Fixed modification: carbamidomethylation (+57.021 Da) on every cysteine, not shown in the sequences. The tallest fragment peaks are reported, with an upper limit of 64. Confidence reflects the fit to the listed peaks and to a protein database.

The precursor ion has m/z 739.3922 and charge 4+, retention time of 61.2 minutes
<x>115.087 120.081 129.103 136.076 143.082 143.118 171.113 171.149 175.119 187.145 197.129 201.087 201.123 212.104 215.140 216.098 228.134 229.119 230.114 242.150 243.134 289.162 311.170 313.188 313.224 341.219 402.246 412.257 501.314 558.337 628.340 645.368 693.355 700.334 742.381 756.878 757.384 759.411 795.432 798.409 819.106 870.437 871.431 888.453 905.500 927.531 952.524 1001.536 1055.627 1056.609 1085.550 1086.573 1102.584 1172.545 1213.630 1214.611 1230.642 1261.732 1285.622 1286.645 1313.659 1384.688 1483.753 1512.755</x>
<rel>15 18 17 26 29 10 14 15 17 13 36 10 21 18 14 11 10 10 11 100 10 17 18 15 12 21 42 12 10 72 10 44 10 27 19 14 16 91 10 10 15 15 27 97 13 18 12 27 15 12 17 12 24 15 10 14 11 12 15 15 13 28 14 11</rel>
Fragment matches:
ion	m/z
y1	175.119
y2	289.162
y3	402.246
y4	501.314
y5	558.337
y6	645.368
y7	759.411
y8	888.453
y9	1001.536
y10	1102.584
y11	1230.642
b2	143.082
b3	242.150
b4	341.219
b5	412.257
b13++	700.334
b14	1512.755
b14++	756.878
y6-NH3	628.340
y7-NH3	742.381
y8-H2O	870.437
y8-NH3	871.431
y10-NH3	1085.550
y16-NH3++	905.500
a2	115.087
a4	313.224
internal AV-CO	143.118
internal AV	171.113
internal TL-CO	187.145
internal TL-H2O	197.129
internal AE	201.087
internal DL-CO	201.123
internal QT-H2O	212.104
internal TL	215.140
internal VQ	228.134
internal DL	229.119
internal QT	230.114
internal EL	243.134
b14++ isotope	757.384
Candidate sequences:
  AAVVAEEDTELRDLLVQTLENSGVLNR	secure
Molecular formula: C125H212N36O46; Monoisotopic mass: 2953.5356 Da; Mass error: +1.4 ppm; Intensity explained: 73%; Bond coverage: 17 of 26; Stretches of unproven order: E6-D13, L15-V16

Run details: The sample was prepared from Homo sapiens. The spectra were recorded with HCD fragmentation.